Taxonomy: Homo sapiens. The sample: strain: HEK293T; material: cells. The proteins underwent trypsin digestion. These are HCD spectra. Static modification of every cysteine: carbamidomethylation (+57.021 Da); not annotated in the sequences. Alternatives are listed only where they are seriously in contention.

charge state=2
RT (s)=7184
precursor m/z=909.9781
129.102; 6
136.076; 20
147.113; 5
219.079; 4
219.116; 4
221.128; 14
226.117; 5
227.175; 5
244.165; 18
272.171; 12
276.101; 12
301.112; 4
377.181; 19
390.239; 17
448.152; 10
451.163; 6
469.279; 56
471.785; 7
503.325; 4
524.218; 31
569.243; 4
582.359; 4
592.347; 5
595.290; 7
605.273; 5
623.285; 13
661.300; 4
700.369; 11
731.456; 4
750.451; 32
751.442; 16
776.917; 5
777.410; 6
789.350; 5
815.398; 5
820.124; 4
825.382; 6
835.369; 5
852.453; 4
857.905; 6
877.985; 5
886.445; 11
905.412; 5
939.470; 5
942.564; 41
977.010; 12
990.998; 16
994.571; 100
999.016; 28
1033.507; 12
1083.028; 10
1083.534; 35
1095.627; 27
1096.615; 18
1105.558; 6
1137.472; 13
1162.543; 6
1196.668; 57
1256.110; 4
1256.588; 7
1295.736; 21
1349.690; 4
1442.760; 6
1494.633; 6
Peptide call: TFQM(+15.99)VTTPFPALPQPK (confidence 0.99)
PTMs: oxidation on M4 | Backbone bonds with an ion: 10 of 15 | Protein: BRD4-interacting chromatin-remodeling complex-associated protein (BICRA, Q9NZM4) | Species: Homo sapiens | Residues the ladder does not order: T1-Q3, P8-F9, P10-A11, P13-Q14
Fragment matches: 129.102 [y1-H2O+]; 147.113 [y1+]; 221.128 [a2+]; 226.117 [int. PQ]; 244.165 [y2+]; 276.101 [int. QM(+15.99)]; 377.181 [b3+]; 469.279 [y4+]; 524.218 [b4+]; 582.359 [y5+]; 595.290 [a5+]; 605.273 [b5-H2O+]; 623.285 [b5+]; 750.451 [y7+]; 776.917 [y14-H2O++]; 777.410 [y14-NH3++]; 825.382 [b7+]; 905.412 [b8-NH3+]; 994.571 [y9+]; 1095.627 [y10+]; 1196.668 [y11+]; 1295.736 [y12+]; 1442.760 [y13+]